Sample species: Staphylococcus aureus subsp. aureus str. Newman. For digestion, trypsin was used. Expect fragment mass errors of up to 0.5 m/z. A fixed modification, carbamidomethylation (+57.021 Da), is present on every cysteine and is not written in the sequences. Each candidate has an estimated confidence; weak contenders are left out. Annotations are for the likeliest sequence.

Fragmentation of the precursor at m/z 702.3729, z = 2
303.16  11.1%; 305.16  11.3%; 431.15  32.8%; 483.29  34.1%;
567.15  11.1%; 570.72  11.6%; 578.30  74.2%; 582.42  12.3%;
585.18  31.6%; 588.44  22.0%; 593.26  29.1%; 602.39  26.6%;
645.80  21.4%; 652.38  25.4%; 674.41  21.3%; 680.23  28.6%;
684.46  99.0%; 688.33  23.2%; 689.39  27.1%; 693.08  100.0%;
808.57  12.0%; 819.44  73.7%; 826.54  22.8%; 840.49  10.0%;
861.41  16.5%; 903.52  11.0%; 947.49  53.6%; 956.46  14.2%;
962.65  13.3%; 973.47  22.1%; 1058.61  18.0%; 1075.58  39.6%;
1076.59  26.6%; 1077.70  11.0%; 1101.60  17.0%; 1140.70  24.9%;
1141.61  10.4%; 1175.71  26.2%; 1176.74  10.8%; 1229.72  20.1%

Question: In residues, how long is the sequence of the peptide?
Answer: A total of 11 residues.

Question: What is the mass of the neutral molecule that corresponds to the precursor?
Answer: (m/z − 1.00728) × 2 = 1402.731 Da.

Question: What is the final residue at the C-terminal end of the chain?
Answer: R, that is, arginine.

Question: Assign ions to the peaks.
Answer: 303.16 = y2 +QR | 431.15 = y3 +Q | 578.30 = y4 +F | 819.44 = y6 +IQ | 947.49 = y7 +Q | 1075.58 = y8 +Q | 602.39 = y9^2 +Q | 645.80 = y10^2 +S | 585.18 = b5 | 826.54 = b7 +IQ | 973.47 = b8 +F | 1101.60 = b9 +Q | 1229.72 = b10 +Q | 688.33 = y5-18 | 689.39 = y5-17 | 1058.61 = y8-17 | 956.46 = b8-17 | 693.08 = precursor-18^2 | 1076.59 = y8 M+1

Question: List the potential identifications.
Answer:
1. LSQQQIQFQQR [99%]